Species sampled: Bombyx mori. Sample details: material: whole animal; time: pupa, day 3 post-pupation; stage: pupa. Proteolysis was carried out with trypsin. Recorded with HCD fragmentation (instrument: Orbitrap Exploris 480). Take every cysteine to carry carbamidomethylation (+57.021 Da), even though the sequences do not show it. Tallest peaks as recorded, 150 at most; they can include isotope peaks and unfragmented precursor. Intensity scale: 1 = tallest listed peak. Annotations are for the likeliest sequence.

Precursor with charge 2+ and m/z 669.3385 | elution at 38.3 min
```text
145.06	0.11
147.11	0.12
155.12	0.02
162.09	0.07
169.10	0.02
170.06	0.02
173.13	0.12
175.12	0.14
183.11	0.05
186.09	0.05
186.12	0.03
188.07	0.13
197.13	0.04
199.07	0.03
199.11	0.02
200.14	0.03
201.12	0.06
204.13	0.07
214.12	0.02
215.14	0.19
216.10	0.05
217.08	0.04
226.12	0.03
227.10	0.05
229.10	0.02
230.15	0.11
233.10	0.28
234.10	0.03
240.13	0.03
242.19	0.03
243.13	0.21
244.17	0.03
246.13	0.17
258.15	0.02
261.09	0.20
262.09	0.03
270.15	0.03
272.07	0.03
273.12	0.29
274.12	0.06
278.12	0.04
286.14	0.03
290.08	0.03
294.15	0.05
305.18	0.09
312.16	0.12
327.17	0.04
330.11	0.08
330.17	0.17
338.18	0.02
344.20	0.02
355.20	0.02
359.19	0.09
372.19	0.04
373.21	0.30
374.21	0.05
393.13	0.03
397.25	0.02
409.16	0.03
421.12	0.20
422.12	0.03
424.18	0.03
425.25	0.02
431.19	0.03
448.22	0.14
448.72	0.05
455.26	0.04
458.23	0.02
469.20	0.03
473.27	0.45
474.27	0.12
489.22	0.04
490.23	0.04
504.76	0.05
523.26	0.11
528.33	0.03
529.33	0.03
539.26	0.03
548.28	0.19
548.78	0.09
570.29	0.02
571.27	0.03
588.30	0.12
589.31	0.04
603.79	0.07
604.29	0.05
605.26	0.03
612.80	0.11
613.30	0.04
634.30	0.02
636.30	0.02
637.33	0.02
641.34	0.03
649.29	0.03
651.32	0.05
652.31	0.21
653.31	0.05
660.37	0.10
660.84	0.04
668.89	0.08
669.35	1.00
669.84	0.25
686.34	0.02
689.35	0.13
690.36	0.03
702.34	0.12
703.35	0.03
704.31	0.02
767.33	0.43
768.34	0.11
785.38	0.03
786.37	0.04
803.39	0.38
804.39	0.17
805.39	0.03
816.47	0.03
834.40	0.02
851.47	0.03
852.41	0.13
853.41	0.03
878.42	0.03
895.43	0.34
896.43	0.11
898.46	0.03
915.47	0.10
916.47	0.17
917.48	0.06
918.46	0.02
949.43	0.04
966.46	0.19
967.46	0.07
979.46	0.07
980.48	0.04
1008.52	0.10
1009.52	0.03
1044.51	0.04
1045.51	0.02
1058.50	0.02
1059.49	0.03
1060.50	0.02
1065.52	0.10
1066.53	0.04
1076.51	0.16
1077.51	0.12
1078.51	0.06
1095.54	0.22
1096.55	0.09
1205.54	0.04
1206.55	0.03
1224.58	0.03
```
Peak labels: y1 +R at 175.12, y2 +Y at 338.18, y4 +GQ at 523.26, y5 +E at 652.31, y6 +D at 767.33, y7 +K at 895.43, y7 2+ at 448.22, y8 +L at 1008.52, y8 2+ at 504.76, y9 +S at 1095.54, y9 2+ at 548.28, y10 +E at 1224.58, y10 2+ at 612.80, b2 +LE at 243.13, b3 +S at 330.17, y5-H2O at 634.30, y10-H2O 2+ at 603.79, b3-H2O at 312.16, a2 at 215.14, y7 2+ 13C at 448.72, y9 2+ 13C at 548.78, y10-H2O 2+ 13C at 604.29, y10 2+ 13C at 613.30, y5 13C at 653.31, y6 13C at 768.34, y7 13C at 896.43, y8 13C at 1009.52, y9 13C at 1096.55
Sequence: LESLKDEGQYR (prob. 99%)
Mods: none; Elemental formula: C57H92N16O21; Error: +0.1 ppm; Backbone bonds with an ion: 9 of 10; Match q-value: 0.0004; Measured neutral mass: 1336.662 Da
Further peaks fit a co-eluting peptide: SGQVNYTDPATGK, charge 2, m/z 669.32; its peaks: b2 at 145.06, y1 at 147.11, y2 at 204.13, b3 at 273.12, y3 at 305.18, b4 at 372.19, y5 at 473.27, y6 at 588.30, b6 at 649.29, y7 at 689.35, y8 at 852.41, y9 at 966.46, y10 at 1065.52